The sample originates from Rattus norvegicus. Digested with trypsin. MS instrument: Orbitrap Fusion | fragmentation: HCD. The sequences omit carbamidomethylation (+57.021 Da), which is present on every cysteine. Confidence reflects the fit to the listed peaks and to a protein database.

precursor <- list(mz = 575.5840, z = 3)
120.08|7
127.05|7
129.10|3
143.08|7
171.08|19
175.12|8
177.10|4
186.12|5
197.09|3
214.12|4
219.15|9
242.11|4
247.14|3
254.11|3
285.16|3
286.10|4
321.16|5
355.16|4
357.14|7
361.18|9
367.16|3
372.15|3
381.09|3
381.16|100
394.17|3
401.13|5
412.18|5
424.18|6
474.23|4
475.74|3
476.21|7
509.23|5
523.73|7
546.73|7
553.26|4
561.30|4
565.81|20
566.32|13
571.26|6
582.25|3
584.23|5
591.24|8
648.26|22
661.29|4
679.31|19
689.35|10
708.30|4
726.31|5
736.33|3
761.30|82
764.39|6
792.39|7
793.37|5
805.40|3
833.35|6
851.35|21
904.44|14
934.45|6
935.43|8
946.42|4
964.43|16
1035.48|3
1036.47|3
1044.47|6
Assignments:
* 143.08 = internal P(+15.99)G-CO
* 171.08 = internal P(+15.99)G
* 175.12 = y1
* 242.11 = internal GPS
* 286.10 = b3
* 355.16 = internal P(+15.99)GPS
* 361.18 = y3
* 372.15 = y7-H2O(2+)
* 381.16 = y7(2+)
* 401.13 = internal P(+15.99)GDD
* 412.18 = internal P(+15.99)GPSG
* 476.21 = y4
* 509.23 = internal P(+15.99)GPSGP
* 571.26 = y11(2+)
* 584.23 = b7
* 591.24 = y5
* 648.26 = y6
* 761.30 = y7
* 833.35 = b10-H2O
* 851.35 = b10
* 946.42 = b11-H2O
* 964.43 = b11
* 1044.47 = y10
Possible peptides:
1. GDP(+15.99)GPSGPP(+15.99)GLP(+15.99)GDDGER: moderate, 70%